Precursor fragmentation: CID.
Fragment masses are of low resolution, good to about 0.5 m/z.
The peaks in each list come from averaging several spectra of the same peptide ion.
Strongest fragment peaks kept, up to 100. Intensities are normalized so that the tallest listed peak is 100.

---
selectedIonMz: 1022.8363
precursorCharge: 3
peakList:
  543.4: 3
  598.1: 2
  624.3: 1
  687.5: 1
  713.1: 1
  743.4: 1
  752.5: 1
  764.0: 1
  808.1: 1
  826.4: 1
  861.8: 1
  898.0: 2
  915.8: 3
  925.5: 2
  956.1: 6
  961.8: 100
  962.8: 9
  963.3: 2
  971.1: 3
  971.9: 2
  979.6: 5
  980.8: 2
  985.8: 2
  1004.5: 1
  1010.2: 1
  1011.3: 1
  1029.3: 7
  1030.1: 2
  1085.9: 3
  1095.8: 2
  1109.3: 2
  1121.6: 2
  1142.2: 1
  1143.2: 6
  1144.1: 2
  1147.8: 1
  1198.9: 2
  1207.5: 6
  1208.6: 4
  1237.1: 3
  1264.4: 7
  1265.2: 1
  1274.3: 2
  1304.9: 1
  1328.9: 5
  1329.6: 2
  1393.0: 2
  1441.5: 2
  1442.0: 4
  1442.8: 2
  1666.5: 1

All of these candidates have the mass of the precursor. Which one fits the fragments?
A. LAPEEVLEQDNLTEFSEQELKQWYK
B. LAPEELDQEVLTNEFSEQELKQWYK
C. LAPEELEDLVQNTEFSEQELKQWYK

Chosen: C (LAPEELEDLVQNTEFSEQELKQWYK). The counts of b and y ions that match are 10 for A, 12 for B and 16 for C.

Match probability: 99%
What each peak is:
915.8,y14 2+
961.8,y23 3+
979.6,y15 2+
1029.3,y16 2+
1085.9,y17 2+
1143.2,y18 2+
1207.5,y19 2+
1264.4,y20 2+
1328.9,y21 2+
1393.0,y22 2+
1442.0,y23 2+